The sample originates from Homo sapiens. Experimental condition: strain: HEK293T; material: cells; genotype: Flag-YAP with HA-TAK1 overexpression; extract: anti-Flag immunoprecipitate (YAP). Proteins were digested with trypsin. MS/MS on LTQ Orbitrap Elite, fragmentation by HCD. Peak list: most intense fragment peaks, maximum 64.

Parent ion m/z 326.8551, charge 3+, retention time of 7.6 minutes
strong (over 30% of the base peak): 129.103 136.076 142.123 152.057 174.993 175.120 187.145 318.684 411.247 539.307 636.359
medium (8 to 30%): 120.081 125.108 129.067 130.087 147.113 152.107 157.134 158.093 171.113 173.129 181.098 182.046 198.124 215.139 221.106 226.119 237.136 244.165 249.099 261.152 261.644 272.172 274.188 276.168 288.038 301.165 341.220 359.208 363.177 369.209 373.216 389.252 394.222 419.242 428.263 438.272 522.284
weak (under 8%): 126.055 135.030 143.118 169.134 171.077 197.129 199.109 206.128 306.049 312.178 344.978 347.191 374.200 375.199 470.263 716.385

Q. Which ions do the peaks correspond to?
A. y1 = 175.120 | y2 = 274.188 | y3 = 411.247 | y3^2+ = 206.128 | y4 = 539.307 | y5 = 636.359 | y5^2+ = 318.684 | y6^2+ = 369.209 | b2 = 129.067 | y1-NH3 = 158.093 | y3-NH3 = 394.222 | y4-NH3 = 522.284 | y4-NH3^2+ = 261.644 | int PQH = 363.177

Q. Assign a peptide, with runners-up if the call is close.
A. GALTPQHVR
Confidence in the match: confident, 99%
Competing matches: none found